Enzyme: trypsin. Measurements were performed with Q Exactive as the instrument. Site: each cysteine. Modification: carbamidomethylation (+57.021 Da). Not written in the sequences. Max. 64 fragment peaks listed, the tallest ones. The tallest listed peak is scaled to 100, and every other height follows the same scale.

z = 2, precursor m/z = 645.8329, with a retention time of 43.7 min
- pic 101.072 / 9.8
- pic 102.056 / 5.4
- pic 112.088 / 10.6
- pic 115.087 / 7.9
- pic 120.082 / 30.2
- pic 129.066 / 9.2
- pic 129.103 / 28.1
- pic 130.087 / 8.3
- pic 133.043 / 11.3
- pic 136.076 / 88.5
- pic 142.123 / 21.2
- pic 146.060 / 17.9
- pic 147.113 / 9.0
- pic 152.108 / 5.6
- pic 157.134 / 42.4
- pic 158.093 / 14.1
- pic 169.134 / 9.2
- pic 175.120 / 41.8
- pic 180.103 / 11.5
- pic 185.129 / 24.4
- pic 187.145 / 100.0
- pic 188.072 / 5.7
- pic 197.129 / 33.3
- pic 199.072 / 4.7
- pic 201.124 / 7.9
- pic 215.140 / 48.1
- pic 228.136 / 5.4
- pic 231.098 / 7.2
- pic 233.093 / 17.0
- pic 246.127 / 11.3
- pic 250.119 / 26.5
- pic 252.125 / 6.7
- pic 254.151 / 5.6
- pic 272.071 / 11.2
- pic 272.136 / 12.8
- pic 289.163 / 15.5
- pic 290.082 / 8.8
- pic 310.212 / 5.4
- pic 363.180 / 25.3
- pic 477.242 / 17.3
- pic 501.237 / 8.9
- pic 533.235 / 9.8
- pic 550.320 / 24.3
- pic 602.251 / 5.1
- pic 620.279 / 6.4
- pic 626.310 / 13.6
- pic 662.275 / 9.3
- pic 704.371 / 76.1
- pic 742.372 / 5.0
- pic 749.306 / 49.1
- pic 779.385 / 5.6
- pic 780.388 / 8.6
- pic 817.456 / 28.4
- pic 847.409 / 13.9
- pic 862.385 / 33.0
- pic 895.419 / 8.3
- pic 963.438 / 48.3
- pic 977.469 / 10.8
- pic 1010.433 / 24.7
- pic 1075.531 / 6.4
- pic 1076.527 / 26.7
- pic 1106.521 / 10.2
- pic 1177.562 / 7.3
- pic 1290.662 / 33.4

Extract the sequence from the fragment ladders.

Precursor m/z 645.8329 at 2+ works out to 1289.651 Da neutral mass.

y series | from C-terminus | start H2O + H+ (19.018):
y 533.235: +514.217 = a stretch that the mass alone does not identify
y 662.275: +129.040 = E
y 749.306: +87.031 = S
y 862.385: +113.079 = L/I
y 963.438: +101.053 = T
y 1076.527: +113.089 = L/I
y 1177.562: +101.035 = T
From the final y ion to the whole peptide (MH+): 113.10 = L/I

What the steps support is LTLTLSE<gap 514.217>; they leave the rest open. L = Leu or Ile.

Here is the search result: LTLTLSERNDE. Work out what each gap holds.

- RNDE: calculated 514.214, observed 514.217
The peptide's calculated mass is 1289.646 Da.

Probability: 99%
Matched peaks:
533.235 → y4
662.275 → y5
749.306 → y6
862.385 → y7
963.438 → y8
1076.527 → y9
1177.562 → y10
215.140 → b2
197.129 → b2-H2O
310.212 → b3-H2O
187.145 → a2
1290.662 → p
102.056 → imm E
112.088 → imm R-NH3